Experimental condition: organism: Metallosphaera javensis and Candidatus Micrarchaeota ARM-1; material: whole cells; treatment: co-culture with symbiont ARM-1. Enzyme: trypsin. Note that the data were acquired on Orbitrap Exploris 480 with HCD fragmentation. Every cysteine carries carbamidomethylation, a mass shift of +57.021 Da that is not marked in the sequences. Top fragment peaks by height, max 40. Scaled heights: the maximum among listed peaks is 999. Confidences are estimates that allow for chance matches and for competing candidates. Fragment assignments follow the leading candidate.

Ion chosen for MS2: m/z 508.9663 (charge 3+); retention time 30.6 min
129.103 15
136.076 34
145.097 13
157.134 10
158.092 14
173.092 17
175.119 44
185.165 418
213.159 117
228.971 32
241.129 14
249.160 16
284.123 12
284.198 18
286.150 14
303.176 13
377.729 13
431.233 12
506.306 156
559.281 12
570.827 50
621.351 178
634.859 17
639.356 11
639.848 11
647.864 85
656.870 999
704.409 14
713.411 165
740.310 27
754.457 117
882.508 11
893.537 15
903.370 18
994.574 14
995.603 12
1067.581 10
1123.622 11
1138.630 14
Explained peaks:
- y1+, 175.119
- y3+, 303.176
- y4+, 431.233
- y7+, 754.457
- y7++, 377.729
- y9++, 506.306
- y10++, 570.827
- y11++, 621.351
- y12++, 656.870
- y13++, 713.411
- b2+, 213.159
- b3+, 284.198
- y1-NH3+, 158.092
- y3-NH3+, 286.150
- y8-NH3+, 893.537
- y9-NH3+, 994.574
- y10-NH3+, 1123.622
- y12-H2O++, 647.864
- y13-H2O++, 704.409
- a2+, 185.165
- internal AT-CO, 145.097
- internal AT, 173.092
What it could be:
1) VIATETRPLLQGAR (very strong)
PTMs: none; Chemical formula: C66H117N21O20; Calculated monoisotopic mass: 1523.8784 Da; Precursor mass error: -0.9 ppm; Matched intensity: 90%; Observed mass: 1523.877 Da; Stretches of unproven order: T6-R7, P8-L10, G12-A13